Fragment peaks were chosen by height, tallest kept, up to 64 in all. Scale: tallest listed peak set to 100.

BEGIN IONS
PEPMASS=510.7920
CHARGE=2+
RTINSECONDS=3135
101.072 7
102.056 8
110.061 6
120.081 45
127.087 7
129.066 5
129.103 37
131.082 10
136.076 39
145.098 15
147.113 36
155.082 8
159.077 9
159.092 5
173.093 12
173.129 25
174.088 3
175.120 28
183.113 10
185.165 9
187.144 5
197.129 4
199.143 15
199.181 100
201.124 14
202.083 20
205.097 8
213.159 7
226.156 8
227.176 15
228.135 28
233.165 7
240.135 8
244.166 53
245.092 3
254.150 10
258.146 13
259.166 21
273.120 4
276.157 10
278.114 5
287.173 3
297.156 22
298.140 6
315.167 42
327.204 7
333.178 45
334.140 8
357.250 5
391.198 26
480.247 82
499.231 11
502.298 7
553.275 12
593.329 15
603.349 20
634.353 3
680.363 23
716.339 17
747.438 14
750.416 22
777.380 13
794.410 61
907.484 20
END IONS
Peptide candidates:
1. LLNSIFGEK (prob. 99%)
Elemental formula: C47H77N11O14
Precursor mass error: +4.2 ppm
Intensity explained: 58%
Bonds covered: 8 of 8
Residues whose order the peaks leave open: none
Matched peaks: 147.113 y1, 276.157 y2, 333.178 y3, 480.247 y4, 593.329 y5, 680.363 y6, 794.410 y7, 907.484 y8, 227.176 b2, 129.103 y1-H2O, 258.146 y2-H2O, 315.167 y3-H2O, 777.380 y7-NH3, 199.181 a2, 173.129 int(SI-CO), 174.088 int(NS-CO), 183.113 int(SI-H2O), 201.124 int(SI), 202.083 int(NS), 205.097 int(FG), 228.135 int(LN), 334.140 int(FGE), 102.056 imm(E), 120.081 imm(F)

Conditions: The sample: organism: Treponema sp. T19; material: cell pellet. Digestion: trypsin. Spectra were acquired on Q Exactive.